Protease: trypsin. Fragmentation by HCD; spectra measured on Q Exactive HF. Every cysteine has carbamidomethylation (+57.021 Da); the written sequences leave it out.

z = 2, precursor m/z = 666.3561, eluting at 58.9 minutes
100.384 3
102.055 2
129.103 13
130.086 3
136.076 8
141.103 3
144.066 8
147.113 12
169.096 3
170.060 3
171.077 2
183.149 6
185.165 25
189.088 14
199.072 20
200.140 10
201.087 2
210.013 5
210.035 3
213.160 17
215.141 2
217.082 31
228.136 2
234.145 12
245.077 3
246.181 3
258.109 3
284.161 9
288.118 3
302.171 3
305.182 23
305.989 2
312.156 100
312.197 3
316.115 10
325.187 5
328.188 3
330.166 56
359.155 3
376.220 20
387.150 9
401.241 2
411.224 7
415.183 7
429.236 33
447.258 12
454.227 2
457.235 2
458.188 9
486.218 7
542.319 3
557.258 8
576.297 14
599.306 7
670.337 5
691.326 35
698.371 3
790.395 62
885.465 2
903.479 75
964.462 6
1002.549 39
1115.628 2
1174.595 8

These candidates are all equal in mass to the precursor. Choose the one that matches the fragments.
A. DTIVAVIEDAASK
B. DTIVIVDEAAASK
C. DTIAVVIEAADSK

B; DTIVIVDEAAASK.

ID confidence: 99%
Fragment matches: 147.113 -> y1 | 234.145 -> y2 | 305.182 -> y3 | 376.220 -> y4 | 447.258 -> y5 | 576.297 -> y6 | 691.326 -> y7 | 790.395 -> y8 | 903.479 -> y9 | 1002.549 -> y10 | 1115.628 -> y11 | 217.082 -> b2 | 330.166 -> b3 | 429.236 -> b4 | 542.319 -> b5 | 885.465 -> b8 | 129.103 -> y1-H2O | 130.086 -> y1-NH3 | 199.072 -> b2-H2O | 312.156 -> b3-H2O | 411.224 -> b4-H2O | 189.088 -> a2 | 302.171 -> a3 | 401.241 -> a4 | 185.165 -> int. IV-CO | 201.087 -> int. EA | 213.160 -> int. IV | 215.141 -> int. TI | 245.077 -> int. DE | 316.115 -> int. DEA | 328.188 -> int. IVD | 387.150 -> int. DEAA | 415.183 -> int. VDEA | 102.055 -> imm E